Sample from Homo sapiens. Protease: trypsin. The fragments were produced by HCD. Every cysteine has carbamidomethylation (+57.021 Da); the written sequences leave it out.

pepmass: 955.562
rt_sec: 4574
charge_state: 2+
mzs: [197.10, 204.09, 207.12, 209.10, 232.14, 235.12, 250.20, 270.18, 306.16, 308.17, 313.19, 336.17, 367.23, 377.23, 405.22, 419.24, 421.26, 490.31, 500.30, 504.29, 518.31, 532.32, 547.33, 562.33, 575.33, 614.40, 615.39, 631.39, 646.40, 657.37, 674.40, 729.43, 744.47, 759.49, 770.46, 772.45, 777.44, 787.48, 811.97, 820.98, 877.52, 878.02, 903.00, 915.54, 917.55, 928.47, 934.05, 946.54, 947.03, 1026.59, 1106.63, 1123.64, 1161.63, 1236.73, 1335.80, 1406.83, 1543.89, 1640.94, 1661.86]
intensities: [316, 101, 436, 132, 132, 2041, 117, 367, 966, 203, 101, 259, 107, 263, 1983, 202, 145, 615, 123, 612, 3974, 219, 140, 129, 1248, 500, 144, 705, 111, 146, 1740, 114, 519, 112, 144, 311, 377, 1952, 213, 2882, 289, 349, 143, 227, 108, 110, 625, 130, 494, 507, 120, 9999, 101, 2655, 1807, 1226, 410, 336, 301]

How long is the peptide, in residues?
Length: 18 residues.

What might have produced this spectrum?
(+43.01)-LIPHAVLPPTVDVVALGR - 99%

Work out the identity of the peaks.
207.12	int PH-CO
209.10	int HA
232.14	y2
235.12	int PH
270.18	b2
306.16	int PHA
308.17	int HAV
367.23	b3
405.22	int PHAV
419.24	int IPHA
421.26	int HAVL
504.29	b4
518.31	int PHAVL
547.33	a5
562.33	y11^2+
575.33	b5
614.40	y6
646.40	a6
674.40	b6
729.43	y7
759.49	a7
772.45	y15^2+
787.48	b7
811.97	y16-H2O^2+
820.98	y16^2+
877.52	y17^2+
878.02	y17^2+ isotope
1026.59	y10
1106.63	y11-NH3
1123.64	y11
1236.73	y12
1335.80	y13
1406.83	y14
1543.89	y15
1640.94	y16

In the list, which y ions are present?
y2, y6, y7, y10, y11, y12, y13, y14, y15, y16 and y17.